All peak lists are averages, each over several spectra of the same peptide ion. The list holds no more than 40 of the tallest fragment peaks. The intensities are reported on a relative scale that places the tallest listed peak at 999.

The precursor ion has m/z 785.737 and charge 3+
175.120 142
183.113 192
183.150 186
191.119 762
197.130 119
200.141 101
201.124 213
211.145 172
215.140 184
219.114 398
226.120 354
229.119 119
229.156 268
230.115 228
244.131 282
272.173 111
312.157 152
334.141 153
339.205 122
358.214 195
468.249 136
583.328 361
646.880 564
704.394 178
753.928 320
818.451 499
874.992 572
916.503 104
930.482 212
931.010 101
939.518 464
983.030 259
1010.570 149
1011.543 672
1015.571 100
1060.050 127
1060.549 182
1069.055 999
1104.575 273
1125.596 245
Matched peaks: 1069.055 = y19(2+), 191.119 = a2, 1011.543 = y18(2+), 874.992 = y15(2+), 646.880 = y11(2+), 818.451 = y14(2+), 939.518 = y16(2+), 219.114 = b2, 753.928 = y13(2+), 1104.575 = y20(2+), 983.030 = y17(2+), 201.124 = internal-EV-28, 1060.549 = y19-17(2+), 704.394 = y12(2+), 334.141 = b3, 175.120 = y1, 1060.050 = y19-18(2+), 229.119 = internal-EV, 272.173 = y2, 916.503 = y8-17, 931.010 = y16-17(2+), 1015.571 = y9-17
Ranked matches:
- FADGSELEVDFIVFSTGIRPR | 0.99
Mods: none | Calculated mass: 2354.1907 Da | Protein match: Nitrite reductase (NADH) large subunit (nirB, P08201) | Organism: Escherichia coli

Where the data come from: Organism of origin: Escherichia coli. Fragmentation = HCD.